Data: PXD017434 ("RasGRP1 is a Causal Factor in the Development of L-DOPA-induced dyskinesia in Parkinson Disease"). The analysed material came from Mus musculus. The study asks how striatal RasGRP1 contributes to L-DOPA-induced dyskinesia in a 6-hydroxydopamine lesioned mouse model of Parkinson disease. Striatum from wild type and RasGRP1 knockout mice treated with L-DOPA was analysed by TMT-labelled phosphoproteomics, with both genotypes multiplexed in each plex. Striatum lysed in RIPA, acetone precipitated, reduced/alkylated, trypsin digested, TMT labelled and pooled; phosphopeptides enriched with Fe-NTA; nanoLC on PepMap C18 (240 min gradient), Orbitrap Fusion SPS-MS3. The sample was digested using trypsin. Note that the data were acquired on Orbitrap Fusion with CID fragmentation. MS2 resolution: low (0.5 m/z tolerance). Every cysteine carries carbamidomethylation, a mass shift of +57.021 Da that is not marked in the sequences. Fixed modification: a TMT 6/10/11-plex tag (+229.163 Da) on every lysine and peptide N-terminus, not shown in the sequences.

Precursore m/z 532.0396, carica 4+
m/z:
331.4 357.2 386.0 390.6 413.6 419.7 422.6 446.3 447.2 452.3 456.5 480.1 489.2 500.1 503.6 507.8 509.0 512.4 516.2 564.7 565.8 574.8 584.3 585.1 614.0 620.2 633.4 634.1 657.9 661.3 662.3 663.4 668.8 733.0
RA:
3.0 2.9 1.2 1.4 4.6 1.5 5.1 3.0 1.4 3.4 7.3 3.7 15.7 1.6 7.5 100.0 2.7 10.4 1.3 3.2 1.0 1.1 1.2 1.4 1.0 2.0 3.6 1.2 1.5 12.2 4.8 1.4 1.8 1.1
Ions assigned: [(507.8, "p-H3PO4++++"), (661.3, "y5"), (662.3, "y5 13C"), (633.4, "b7++"), (331.4, "y5++"), (357.2, "b3-H3PO4++")]
Ranked matches:
- KGS(ph)FGLHAQPEFLR: almost certain, 99%
Cleavages seen: 2 of 13; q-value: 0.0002; Source protein: Membrane-associated phosphatidylinositol transfer protein 3 (Pitpnm3, Q3UHE1); Species: Mus musculus; Measured neutral mass: 2124.129 Da